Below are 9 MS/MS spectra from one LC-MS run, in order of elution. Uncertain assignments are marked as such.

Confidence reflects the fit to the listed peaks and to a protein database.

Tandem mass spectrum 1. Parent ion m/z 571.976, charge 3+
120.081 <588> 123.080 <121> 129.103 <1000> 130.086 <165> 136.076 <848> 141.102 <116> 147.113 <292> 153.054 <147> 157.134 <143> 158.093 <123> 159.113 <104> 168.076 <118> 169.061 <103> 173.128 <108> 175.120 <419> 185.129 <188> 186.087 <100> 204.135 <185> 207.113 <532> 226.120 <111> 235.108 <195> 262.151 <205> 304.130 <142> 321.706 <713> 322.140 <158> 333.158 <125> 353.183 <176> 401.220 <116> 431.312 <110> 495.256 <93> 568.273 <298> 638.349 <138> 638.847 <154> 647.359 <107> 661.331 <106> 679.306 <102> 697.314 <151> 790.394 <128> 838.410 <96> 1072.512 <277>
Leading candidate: AYSVPGRPEN[+0.9840]TRLPR - 65%; alternatively none of these - 35%
Observed mass: 1712.906 Da
Peaks accounted for:
136.076 Imm-Y
158.093 y1-NH3
175.120 y1
207.113 a2
235.108 b2
304.130 b3-H2O
321.706 y5++
322.140 b3
638.349 y11-H2O++
638.847 y11-NH3++
647.359 y11++
1072.512 b10

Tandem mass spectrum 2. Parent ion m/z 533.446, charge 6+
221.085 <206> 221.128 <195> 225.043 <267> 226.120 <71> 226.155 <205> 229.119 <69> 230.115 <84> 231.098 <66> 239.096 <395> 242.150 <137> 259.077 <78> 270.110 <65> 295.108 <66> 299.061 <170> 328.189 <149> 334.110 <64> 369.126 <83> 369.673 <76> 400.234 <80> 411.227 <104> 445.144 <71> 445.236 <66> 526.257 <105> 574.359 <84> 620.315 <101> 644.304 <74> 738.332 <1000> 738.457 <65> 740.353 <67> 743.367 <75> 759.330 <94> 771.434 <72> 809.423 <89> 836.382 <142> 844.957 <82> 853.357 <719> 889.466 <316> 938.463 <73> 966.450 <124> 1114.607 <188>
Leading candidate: FTDKQSETQTVLQM[+15.9949]ADLKPKPATEESKK as its M+1 isotope - 60%; alternatively none of these - 40%
Observed mass: 3194.632 Da (M+1 peak)
Peaks accounted for:
221.128 a2
445.236 y8++
771.434 y14++
836.382 b7
844.957 y15++
889.466 y8
1114.607 y10

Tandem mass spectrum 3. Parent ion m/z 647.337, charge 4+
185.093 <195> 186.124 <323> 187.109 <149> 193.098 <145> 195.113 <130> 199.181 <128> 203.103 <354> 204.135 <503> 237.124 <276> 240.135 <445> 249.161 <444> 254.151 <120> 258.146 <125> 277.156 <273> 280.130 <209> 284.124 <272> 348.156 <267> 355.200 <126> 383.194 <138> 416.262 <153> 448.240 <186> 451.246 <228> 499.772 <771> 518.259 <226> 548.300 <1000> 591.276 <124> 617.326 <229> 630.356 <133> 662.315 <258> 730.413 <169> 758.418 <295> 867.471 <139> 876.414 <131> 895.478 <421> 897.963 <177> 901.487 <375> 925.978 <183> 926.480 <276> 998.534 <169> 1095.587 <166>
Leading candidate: TTYLEKPADVK[+57.0215]ETWHLVNAEGK - 20%; alternatively TTYLEKPAD[+57.0215]VKETWHLVNAEGK - 5%; alternatively TTYLEKPADVKE[+57.0215]TWHLVNAEGK - 5%; alternatively none of these - 70%
Observed mass: 2585.319 Da
Peaks accounted for for the first candidate:
185.093 b2-H2O
186.124 y2-H2O
187.109 y2-NH3
203.103 b2
204.135 y2
284.124 internal-PAD
348.156 b3-H2O
355.200 internal-EKP
383.194 internal-PADV
518.259 y5
617.326 y6
730.413 y7
867.471 y8
925.978 y16++
926.480 y16++ isotope

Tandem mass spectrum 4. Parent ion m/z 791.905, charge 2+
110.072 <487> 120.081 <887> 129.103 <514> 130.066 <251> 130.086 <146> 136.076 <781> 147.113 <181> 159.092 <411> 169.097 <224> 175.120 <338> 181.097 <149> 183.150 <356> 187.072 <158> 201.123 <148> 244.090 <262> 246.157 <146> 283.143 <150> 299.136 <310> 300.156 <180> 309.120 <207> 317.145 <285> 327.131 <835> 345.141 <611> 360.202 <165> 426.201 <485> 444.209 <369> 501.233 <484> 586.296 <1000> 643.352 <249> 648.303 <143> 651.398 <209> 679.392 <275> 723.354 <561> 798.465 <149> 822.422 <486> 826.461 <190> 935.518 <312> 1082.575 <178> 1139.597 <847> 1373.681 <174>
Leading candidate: [+27.9949]-TNTVGFIVHPEANR - 90%
Share of listed intensity explained: 62%
Observed mass: 1581.795 Da
Peaks accounted for:
110.072 Imm-H
120.081 Imm-F
175.120 y1
201.123 internal-TV
244.090 b2
317.145 a3
327.131 b3-H2O
345.141 b3
360.202 y3
426.201 b4-H2O
444.209 b4
501.233 b5
586.296 y5
648.303 b6
723.354 y6
822.422 y7
935.518 y8
1082.575 y9
1139.597 y10

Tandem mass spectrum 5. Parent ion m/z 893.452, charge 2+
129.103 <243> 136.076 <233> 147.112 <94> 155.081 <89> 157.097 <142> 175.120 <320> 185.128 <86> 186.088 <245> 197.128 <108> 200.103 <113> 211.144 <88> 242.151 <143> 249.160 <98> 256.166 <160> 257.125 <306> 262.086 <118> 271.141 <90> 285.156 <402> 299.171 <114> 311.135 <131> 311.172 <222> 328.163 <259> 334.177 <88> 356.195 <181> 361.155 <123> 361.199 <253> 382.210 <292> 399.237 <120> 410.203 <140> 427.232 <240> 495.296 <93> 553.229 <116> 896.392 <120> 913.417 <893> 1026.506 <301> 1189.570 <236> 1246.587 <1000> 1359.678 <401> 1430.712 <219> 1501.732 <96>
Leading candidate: VGQAAIGYIPTD[-18.0106]QEWR - 60%; alternatively VGQAAIGYIPTDQE[-18.0106]WR - 15%; alternatively VGQAAIGYIPT[-18.0106]DQEWR - 10%
Observed mass: 1784.889 Da
Peaks accounted for for the first candidate:
129.103 a2
136.076 Imm-Y
157.097 b2
175.120 y1
185.128 internal-AI
186.088 internal-GQ
200.103 internal-QA
211.144 internal-IP
242.151 internal-AIG
256.166 internal-AAI
257.125 internal-GQA
271.141 internal-QAA
285.156 b3
328.163 internal-GQAA
334.177 internal-IGY
356.195 b4
361.199 y2
399.237 a5
410.203 b5-NH3
427.232 b5
553.229 internal-PTD[-18.0106]QE
896.392 y7-NH3
913.417 y7
1026.506 y8
1189.570 y9
1246.587 y10
1359.678 y11
1430.712 y12
1501.732 y13

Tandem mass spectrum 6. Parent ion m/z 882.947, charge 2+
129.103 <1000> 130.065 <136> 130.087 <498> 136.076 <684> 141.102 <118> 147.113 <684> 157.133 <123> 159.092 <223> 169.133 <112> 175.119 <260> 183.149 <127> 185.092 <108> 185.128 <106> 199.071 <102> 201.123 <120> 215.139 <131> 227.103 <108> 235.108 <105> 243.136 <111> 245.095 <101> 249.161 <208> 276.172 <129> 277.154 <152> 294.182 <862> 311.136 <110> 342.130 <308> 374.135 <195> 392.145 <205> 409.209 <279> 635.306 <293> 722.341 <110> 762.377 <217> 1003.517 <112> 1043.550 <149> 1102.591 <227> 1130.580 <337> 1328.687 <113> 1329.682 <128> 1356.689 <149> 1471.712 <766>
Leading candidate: [+27.9949]-FSELTRPIASPEDFK - 80%; alternatively none of these - 20%
Observed mass: 1763.879 Da
Peaks accounted for:
129.103 y1-H2O
130.087 y1-NH3
147.113 y1
157.133 internal-IA-CO
185.092 internal-SP
185.128 internal-IA
215.139 internal-LT
227.103 internal-PE
235.108 a2
243.136 internal-EL
245.095 b2-H2O
276.172 y2-H2O
277.154 y2-NH3
294.182 y2
342.130 internal-PED
374.135 b3-H2O
392.145 b3
409.209 y3
635.306 y5
722.341 y6
762.377 b6
1003.517 y9
1043.550 b9
1102.591 a10
1130.580 b10
1328.687 a12
1329.682 a12 isotope
1356.689 b12
1471.712 b13

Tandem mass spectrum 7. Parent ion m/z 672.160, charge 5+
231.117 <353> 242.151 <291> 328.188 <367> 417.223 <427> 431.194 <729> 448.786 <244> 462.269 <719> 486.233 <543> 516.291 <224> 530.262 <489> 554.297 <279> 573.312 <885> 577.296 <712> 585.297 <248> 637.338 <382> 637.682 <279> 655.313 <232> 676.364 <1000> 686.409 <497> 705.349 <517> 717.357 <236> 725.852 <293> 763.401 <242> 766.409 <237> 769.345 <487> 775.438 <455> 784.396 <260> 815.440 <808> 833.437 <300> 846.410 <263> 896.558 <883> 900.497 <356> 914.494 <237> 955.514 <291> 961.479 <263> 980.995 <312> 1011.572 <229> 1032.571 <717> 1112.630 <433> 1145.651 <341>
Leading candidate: RDVDVTFQHDAGHLAGLQIHIGSIVVDSTVR as its M+1 isotope - 90%
Share of listed intensity explained: 33%
Observed mass: 3355.764 Da (M+1 peak)
Peaks accounted for:
242.151 internal-LAG
462.269 y4
486.233 b4
577.296 y5
585.297 b5
676.364 y6
775.438 y7
961.479 b8
980.995 b18++
1032.571 y10
1145.651 y11

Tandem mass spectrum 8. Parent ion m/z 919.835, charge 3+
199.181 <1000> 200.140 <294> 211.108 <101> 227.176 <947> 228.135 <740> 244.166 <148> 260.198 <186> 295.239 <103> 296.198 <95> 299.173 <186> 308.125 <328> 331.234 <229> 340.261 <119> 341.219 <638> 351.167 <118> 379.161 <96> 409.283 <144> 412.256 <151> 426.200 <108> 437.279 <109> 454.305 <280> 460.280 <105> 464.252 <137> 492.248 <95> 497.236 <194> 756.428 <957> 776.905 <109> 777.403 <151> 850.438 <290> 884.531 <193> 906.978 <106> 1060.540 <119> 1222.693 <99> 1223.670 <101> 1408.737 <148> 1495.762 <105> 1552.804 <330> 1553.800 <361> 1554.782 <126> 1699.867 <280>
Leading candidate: LLINLASGYLFGSGED[-18.0106]QLKPAGAEALK - 70%; alternatively LLINLASGYLFGSGE[-18.0106]DQLKPAGAEALK - 10%; alternatively none of these - 20%
Observed mass: 2756.483 Da
Peaks accounted for for the first candidate:
199.181 a2
200.140 internal-IN-CO
227.176 b2
228.135 internal-IN
260.198 y2
299.173 internal-NLA
308.125 internal-SGY
331.234 y3
340.261 b3
341.219 internal-LIN
379.161 internal-ASGY
412.256 internal-INLA
426.200 internal-PAGAE
437.279 b4-NH3
454.305 b4
460.280 y4
497.236 internal-PAGAEA
756.428 y8
776.905 y16++
777.403 y16++ isotope
850.438 y17++
884.531 y9
906.978 y18++
1060.540 y21++
1222.693 y12
1408.737 y14
1495.762 y15
1552.804 y16
1553.800 y16 isotope
1699.867 y17

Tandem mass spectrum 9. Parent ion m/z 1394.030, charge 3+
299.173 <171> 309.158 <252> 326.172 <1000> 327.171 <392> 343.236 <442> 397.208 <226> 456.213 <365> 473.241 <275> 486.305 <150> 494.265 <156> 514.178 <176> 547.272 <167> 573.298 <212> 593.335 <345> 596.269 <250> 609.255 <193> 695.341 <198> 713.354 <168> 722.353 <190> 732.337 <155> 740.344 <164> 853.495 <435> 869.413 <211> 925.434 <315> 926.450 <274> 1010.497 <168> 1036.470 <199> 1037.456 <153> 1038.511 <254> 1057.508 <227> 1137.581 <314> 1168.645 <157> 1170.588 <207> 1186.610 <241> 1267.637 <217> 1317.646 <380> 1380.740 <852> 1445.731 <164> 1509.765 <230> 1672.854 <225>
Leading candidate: LFPIDPAVEFGMPQTESAVGGSYLYEPDEGDLLNALVPK as its M+1 isotope - 60%; alternatively none of these - 40%
Observed mass: 4179.068 Da (M+1 peak)
Peaks accounted for:
299.173 internal-LNA
326.172 internal-PID
343.236 y3
397.208 internal-IDPA
473.241 internal-FPID
514.178 internal-PDEGD
853.495 b8
1038.511 y19-NH3++
1168.645 y11
1186.610 b11
1317.646 b12
1380.740 y13
1509.765 y14
1672.854 y15

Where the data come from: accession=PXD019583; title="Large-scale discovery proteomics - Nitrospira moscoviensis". The sample was prepared from Nitrospira moscoviensis. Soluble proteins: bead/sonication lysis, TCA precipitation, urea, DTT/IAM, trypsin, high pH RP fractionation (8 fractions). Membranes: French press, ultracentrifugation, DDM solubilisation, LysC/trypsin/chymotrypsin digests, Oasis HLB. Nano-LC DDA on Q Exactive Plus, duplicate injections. Sample details: strain: M-1; genome: NZ_CP011801.1; material: cells; medium: NOB mineral salts medium with nitrite; setting: membrane bioreactor, steady state; extract: membrane protein fraction (DDM solubilised). Cleavage enzyme: trypsin.